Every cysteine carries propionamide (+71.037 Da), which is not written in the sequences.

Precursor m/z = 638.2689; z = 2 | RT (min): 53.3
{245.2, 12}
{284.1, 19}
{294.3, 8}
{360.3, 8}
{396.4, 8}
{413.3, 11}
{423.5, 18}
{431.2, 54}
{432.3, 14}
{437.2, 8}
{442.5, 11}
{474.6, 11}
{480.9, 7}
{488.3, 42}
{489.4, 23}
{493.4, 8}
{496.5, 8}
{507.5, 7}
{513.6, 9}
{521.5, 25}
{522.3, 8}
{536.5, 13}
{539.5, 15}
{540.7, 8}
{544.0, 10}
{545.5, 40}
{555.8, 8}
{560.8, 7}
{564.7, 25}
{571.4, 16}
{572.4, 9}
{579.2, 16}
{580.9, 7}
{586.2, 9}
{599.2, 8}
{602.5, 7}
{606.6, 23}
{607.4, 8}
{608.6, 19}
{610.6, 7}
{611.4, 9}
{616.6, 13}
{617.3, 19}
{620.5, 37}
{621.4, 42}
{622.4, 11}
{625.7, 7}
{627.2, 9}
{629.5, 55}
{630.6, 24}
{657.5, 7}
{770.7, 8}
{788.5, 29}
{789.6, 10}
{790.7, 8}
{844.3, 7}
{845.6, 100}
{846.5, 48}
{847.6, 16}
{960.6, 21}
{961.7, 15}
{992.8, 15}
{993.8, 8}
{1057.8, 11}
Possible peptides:
1) ADEDPIM(ox)GFHQ (95%)
Modified residues: oxidation on M7; Chemical formula: C54H78N14O20S; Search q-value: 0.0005; Protein: Nuclear transport factor 2 (NUTF2, P61970); Protein's organism: Homo sapiens; Measured neutral mass: 1274.523 Da; Order not fixed by the main ion series: A1-D2, P5-M7, G8-F9, H10-Q11
Explained peaks:
{245.2, 12} ?
{284.1, 19} y2
{294.3, 8} ?
{360.3, 8} ?
{396.4, 8} ?
{413.3, 11} b4-H2O or y3-H2O
{423.5, 18} y7 2+
{431.2, 54} b4 or y3
{432.3, 14} ?
{437.2, 8} ?
{442.5, 11} ?
{474.6, 11} ?
{480.9, 7} y8 2+
{488.3, 42} y4
{489.4, 23} ?
{493.4, 8} ?
{496.5, 8} ?
{507.5, 7} ?
{513.6, 9} ?
{521.5, 25} ?
{522.3, 8} ?
{536.5, 13} ?
{539.5, 15} ?
{540.7, 8} ?
{544.0, 10} ?
{545.5, 40} y9 2+
{555.8, 8} ?
{560.8, 7} ?
{564.7, 25} ?
{571.4, 16} ?
{572.4, 9} ?
{579.2, 16} ?
{580.9, 7} ?
{586.2, 9} ?
{599.2, 8} ?
{602.5, 7} ?
{606.6, 23} ?
{607.4, 8} ?
{608.6, 19} ?
{610.6, 7} ?
{611.4, 9} ?
{616.6, 13} ?
{617.3, 19} ?
{620.5, 37} ?
{621.4, 42} ?
{622.4, 11} ?
{625.7, 7} ?
{627.2, 9} ?
{629.5, 55} p-H2O 2+
{630.6, 24} ?
{657.5, 7} ?
{770.7, 8} ?
{788.5, 29} b7
{789.6, 10} b7 isotope
{790.7, 8} ?
{844.3, 7} ?
{845.6, 100} y7
{846.5, 48} y7 isotope
{847.6, 16} ?
{960.6, 21} y8
{961.7, 15} y8 isotope
{992.8, 15} ?
{993.8, 8} ?
{1057.8, 11} ?

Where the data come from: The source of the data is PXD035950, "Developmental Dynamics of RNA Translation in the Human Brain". Organism(s): Homo sapiens. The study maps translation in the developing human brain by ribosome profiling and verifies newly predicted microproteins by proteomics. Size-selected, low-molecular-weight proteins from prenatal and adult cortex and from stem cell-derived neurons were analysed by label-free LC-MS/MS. Conditions of this sample: material: neurons. Digest: trypsin. Recorded with CID fragmentation (instrument: LTQ Orbitrap Velos). Fragment tolerance: 0.5 m/z.